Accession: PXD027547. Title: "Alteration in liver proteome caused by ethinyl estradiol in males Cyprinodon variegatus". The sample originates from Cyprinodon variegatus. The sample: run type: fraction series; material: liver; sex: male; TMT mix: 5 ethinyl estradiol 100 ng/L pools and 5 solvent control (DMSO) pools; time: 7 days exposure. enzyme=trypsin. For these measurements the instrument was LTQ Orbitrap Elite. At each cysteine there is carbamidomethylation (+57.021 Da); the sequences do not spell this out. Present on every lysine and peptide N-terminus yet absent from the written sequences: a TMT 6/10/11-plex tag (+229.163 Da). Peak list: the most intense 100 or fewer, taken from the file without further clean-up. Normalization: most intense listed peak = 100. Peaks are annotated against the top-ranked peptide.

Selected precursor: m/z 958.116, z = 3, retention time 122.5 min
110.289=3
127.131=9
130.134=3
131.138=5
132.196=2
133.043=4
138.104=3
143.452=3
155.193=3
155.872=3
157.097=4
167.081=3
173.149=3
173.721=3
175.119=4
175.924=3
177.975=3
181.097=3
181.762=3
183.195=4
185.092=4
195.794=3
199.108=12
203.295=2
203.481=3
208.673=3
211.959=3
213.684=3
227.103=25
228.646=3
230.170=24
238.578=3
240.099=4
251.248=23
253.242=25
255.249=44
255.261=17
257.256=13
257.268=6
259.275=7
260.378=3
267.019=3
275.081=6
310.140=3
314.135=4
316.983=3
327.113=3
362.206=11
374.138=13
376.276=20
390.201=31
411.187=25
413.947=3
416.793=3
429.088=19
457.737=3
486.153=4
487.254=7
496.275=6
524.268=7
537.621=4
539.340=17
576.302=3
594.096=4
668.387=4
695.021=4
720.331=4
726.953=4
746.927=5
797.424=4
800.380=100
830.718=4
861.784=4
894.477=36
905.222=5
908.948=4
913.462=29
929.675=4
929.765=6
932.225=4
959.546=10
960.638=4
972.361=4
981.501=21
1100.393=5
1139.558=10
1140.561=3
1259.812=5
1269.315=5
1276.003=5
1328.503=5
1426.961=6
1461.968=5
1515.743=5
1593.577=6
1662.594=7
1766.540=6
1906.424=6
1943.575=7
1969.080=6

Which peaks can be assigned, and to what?
127.131: tag reporter, 130.134: tag reporter, 131.138: tag reporter, 133.043: Imm-C(cam), 230.170: tag ion, 314.135: PTD internal, 362.206: a1+, 374.138: PEM(ox) internal, 376.276: y1+, 390.201: b1+, 411.187: PPTD internal, 487.254: b2+, 524.268: PPTDI internal, 539.340: y2+, 668.387: y3+, 797.424: y4+, 800.380: b5+, 894.477: y5+, 913.462: b6+, 981.501: y6+, 1139.558: b8+, 1140.561: b8+ isotope

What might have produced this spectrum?
CPPTDIPEM(ox)PSCNFSPEEYK [almost certain]

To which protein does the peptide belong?
Alanine--glyoxylate aminotransferase 2, mitochondrial (A0A3Q2D6X2), residues 44 to 63.